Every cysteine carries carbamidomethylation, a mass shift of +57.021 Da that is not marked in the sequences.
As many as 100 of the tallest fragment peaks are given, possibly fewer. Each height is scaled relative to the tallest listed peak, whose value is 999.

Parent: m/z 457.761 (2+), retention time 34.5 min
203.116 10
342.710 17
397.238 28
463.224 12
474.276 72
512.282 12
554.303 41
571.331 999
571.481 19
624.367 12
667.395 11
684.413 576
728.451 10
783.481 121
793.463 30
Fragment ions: 474.276 (y3), 571.331 (y4), 684.413 (y5), 342.710 (y5^2), 783.481 (y6), 554.303 (y4-NH3)
Proposed sequence: MVLPLWR (0.99)
Calculated mass: 913.5208 Da
Explained intensity: 93%
Backbone bonds with an ion: 4 of 6
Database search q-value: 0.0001
Order not shown by the fragments: L5-R7

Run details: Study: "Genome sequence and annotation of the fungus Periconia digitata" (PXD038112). The analysed material came from Periconia digitata. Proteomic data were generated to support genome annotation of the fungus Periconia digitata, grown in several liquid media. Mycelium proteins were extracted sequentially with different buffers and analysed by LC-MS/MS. The sample: strain: Y3 (CNCM I-4278); material: mycelium. Enzyme used for proteolysis: trypsin. Instrument | timsTOF Pro.